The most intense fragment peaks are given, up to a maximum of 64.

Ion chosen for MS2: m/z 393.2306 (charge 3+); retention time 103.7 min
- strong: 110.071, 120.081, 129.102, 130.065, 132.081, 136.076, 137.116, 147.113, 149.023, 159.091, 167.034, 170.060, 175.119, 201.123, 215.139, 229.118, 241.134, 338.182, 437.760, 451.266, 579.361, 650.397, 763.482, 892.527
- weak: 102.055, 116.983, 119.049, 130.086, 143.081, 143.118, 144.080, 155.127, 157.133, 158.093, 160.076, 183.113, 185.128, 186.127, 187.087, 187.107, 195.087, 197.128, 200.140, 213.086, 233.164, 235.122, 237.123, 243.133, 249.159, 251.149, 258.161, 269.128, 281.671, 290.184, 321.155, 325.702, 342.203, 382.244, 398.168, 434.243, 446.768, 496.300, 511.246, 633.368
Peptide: WVELAKLYR [very high]
Modified residues: none
Elemental formula: C57H88N14O13
Calculated mass: 1176.6655 Da
Explained intensity: 38%
From protein: DNA-dependent protein kinase catalytic subunit (PRKDC, P78527)
Protein's organism: Homo sapiens
Order not fixed by the main ion series: none
Fragment annotation:
102.055	immonium E
136.076	immonium Y
158.093	y1-NH3
159.091	immonium W
175.119	y1
258.161	a2
281.671	y4-NH3(2+)
290.184	y4(2+)
321.155	y2-NH3
325.702	y5(2+)
338.182	y2
342.203	internal VEL
382.244	y6(2+)
434.243	y3-NH3
437.760	y7-H2O(2+)
446.768	y7(2+)
451.266	y3
496.300	y8(2+)
579.361	y4
633.368	y5-NH3
650.397	y5
763.482	y6
892.527	y7

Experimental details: Taxon: Homo sapiens. Deep proteomic profiling of 40 formalin-fixed paraffin-embedded breast tumours of three subtypes (oestrogen/progesterone receptor positive, Her2 positive and triple negative) to find subtype-specific protein networks and a predictive protein signature. Each tumour was spiked with a heavy-labelled super-SILAC mix of breast cell lines and fractionated into about six peptide fractions. The super-SILAC mix was also run alone. Proteolysis was carried out with trypsin. Fragmentation used: HCD.